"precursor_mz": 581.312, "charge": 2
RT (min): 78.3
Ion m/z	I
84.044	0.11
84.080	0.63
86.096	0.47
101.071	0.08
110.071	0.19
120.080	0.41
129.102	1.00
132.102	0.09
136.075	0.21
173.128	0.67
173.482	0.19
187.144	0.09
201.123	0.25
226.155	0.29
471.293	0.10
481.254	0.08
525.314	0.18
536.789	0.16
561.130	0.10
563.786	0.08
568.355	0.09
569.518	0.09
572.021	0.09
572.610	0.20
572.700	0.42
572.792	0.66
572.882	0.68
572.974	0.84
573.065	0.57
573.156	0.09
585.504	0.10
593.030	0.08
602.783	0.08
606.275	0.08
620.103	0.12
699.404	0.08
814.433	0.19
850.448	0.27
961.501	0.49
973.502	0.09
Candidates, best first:
- SLFDLDGPKVA (confident, 99%)
Share of listed intensity explained: 34% | Bond coverage: 6 of 10 | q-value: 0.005 | Protein: PHD finger protein 23 (PHF23, Q9BUL5) | Species: Homo sapiens | Observed mass: 1160.609 Da | Residues the ladder does not order: S1-L2, L5-D6, G7-K9
Matched peaks:
- 471.29: y5
- 699.40: y7 +LD
- 814.43: y8 +D
- 961.50: y9 +F
- 481.25: y9 2+
- 201.12: b2 +SL
- 973.50: b9
- 536.79: b10 2+ +V
- 173.13: a2
- 84.08: imm(K-NH3)
- 86.10: imm(L/I)
- 120.08: imm(F)

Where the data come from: The specimen is from Homo sapiens. Sample conditions: run type: fraction series; strain: SK-N-MC expressing HLA-A*02:01; material: cells; health: Ewing sarcoma; treatment: interferon gamma; dose: 100 IU/mL; time: 24 h; extract: HLA class I peptides (bb7.2 immunoprecipitation); fraction: 5. No enzymatic digestion preceded the measurement of these peptides. Spectra from Orbitrap Fusion, fragmentation method HCD.